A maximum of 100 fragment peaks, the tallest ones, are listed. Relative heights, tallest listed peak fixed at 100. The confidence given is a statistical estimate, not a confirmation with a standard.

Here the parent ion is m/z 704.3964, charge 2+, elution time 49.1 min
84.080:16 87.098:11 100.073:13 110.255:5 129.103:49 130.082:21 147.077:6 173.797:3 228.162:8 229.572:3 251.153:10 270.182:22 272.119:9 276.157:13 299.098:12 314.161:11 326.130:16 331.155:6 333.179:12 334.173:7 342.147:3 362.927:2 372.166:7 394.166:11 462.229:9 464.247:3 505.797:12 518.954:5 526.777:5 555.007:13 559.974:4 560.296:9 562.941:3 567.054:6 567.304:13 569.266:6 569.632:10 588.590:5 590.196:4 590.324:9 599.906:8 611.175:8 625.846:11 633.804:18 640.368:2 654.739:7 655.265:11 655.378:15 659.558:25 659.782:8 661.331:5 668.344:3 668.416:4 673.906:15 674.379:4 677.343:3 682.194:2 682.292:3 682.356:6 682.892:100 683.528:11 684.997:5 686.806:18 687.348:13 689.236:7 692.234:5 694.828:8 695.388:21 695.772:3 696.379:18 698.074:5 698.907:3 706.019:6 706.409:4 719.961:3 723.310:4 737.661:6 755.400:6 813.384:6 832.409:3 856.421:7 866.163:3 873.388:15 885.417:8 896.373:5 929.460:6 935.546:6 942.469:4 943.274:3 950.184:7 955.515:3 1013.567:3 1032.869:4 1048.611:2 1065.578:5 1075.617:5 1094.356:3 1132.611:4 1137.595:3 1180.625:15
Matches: no confident match
Precursor neutral mass: 1406.778 Da

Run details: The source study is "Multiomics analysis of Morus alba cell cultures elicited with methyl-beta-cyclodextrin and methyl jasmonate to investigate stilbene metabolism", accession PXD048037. Organism of origin: Morus alba. Sample details: material: suspension culture cells; extract: total protein, phenol extraction, tryptic digest. The peptides result from digestion with trypsin. Setup: 6550 iFunnel Q-TOF LC/MS, CID.